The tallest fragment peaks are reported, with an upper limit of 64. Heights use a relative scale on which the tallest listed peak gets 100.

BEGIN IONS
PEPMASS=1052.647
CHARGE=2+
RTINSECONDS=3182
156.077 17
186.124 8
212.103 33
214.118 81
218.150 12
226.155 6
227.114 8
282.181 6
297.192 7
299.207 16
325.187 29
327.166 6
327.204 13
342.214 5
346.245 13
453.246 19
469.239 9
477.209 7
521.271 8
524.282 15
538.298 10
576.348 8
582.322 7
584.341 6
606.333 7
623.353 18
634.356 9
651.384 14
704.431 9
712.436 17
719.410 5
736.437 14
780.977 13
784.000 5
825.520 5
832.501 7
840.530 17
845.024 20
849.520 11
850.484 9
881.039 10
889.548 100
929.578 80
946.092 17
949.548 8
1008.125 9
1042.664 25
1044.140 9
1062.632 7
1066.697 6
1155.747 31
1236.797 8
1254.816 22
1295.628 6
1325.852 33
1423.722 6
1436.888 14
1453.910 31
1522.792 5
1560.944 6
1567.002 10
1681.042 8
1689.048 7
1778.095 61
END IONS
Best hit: GGVLPNIQAVLLPKKTEKKA (very high)
Molecular formula: C96H170N26O26
Calculated mass: 2103.2780 Da
Share of listed intensity explained: 80%
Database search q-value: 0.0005
Protein match: Histone H2A (HERILL_LOCUS13996, A0A7R8YZI2)
Neutral mass: 2103.279 Da
Assignments: 186.12 -> a3, 212.10 -> int. PN, 214.12 -> b3, 218.15 -> y2, 226.16 -> int. PK, 299.21 -> a4, 325.19 -> int. LPN, 327.20 -> b4, 346.25 -> y3, 453.25 -> int. PNIQ, 521.27 -> b6-NH3, 524.28 -> int. PNIQA, 538.30 -> b6, 584.34 -> int. PKKTE, 623.35 -> int. PNIQAV, 634.36 -> b7-NH3, 651.38 -> b7, 704.43 -> y6, 712.44 -> int. PKKTEK, 784.00 -> y14++, 850.48 -> b9, 881.04 -> y16-NH3++, 889.55 -> y16++, 929.58 -> y8, 946.09 -> y17++, 949.55 -> b10, 1008.13 -> b19++, 1042.66 -> y9, 1044.14 -> prec-NH3++, 1062.63 -> b11, 1155.75 -> y10, 1236.80 -> y11-H2O, 1254.82 -> y11, 1325.85 -> y12, 1436.89 -> y13-NH3, 1453.91 -> y13, 1567.00 -> y14, 1681.04 -> y15, 1778.10 -> y16
Another precursor seems to contribute: AAPSAAIVKTSYASPIVSYAH, charge 2, m/z 1052.56; its peaks: 156.08 -> y1, 227.11 -> y2, 327.17 -> b4, 469.24 -> b6, 477.21 -> y4, 582.32 -> b7, 1295.63 -> y12, 1423.72 -> y13, 1522.79 -> y14

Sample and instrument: The origin of the sample is Hermetia illucens. Protease: none. Run on Q Exactive HF-X, fragmented with HCD.